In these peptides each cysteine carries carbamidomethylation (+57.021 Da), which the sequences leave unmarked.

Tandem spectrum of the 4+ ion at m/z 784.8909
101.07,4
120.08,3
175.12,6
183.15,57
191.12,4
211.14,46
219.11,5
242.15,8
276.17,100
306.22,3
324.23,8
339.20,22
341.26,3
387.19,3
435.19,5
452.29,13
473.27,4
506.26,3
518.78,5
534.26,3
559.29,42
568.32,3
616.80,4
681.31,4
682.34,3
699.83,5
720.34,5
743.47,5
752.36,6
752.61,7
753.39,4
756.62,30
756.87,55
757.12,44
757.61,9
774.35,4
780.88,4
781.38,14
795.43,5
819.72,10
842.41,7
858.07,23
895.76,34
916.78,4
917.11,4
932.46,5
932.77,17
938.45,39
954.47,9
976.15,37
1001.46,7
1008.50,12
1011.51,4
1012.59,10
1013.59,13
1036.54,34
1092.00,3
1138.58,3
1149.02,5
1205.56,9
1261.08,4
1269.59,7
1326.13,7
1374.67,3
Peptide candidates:
- LPLQLDDAIRPEVEGEEDGRATVNQDTR | 0.99
Elemental formula: C130H214N40O50; Monoisotopic mass: 3135.5432 Da; Error: -2.8 ppm; Share of listed intensity explained: 74%; Bond coverage: 13 of 27; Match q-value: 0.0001; Protein match: Aspartate--tRNA ligase, cytoplasmic (Dars1, Q922B2); Location: 152-179; Species: Mus musculus; Stretches of unproven order: A8-R10, P11-E14, G15-E17, G19-D26
Fragment assignments:
101.07,4 imm(Q)
120.08,3 none
175.12,6 y1
183.15,57 a2
191.12,4 none
211.14,46 b2
219.11,5 none
242.15,8 internal LQ
276.17,100 y2
306.22,3 b3-H2O
324.23,8 b3
339.20,22 internal PLQ
341.26,3 none
387.19,3 none
435.19,5 none
452.29,13 b4
473.27,4 none
506.26,3 none
518.78,5 none
534.26,3 none
559.29,42 y10(2+)
568.32,3 b10(2+)
616.80,4 y11(2+)
681.31,4 none
682.34,3 internal PLQLDD
699.83,5 none
720.34,5 none
743.47,5 none
752.36,6 none
752.61,7 none
753.39,4 none
756.62,30 y27(4+)
756.87,55 y27(4+) iso1
757.12,44 y27(4+) iso2
757.61,9 none
774.35,4 y14(2+)
780.88,4 none
781.38,14 y21(3+)
795.43,5 b7
819.72,10 y22(3+)
842.41,7 none
858.07,23 y23(3+)
895.76,34 y24(3+)
916.78,4 none
917.11,4 none
932.46,5 none
932.77,17 none
938.45,39 y25(3+)
954.47,9 b26(3+)
976.15,37 y26(3+)
1001.46,7 y18(2+)
1008.50,12 y27(3+)
1011.51,4 none
1012.59,10 none
1013.59,13 none
1036.54,34 none
1092.00,3 none
1138.58,3 none
1149.02,5 none
1205.56,9 none
1261.08,4 none
1269.59,7 none
1326.13,7 none
1374.67,3 none

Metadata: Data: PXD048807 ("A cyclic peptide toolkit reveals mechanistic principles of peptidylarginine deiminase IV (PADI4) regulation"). The biological source of the sample is Mus musculus. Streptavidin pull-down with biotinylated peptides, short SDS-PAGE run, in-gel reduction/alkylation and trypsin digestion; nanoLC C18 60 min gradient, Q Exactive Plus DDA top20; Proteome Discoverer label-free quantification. Experimental condition: strain: E14 mouse embryonic stem cells; material: cell lysate; genotype: stable expression of human PADI4; extract: cyclic peptide pull-down. Protein digestion was performed with trypsin. The peptide ions were fragmented by HCD.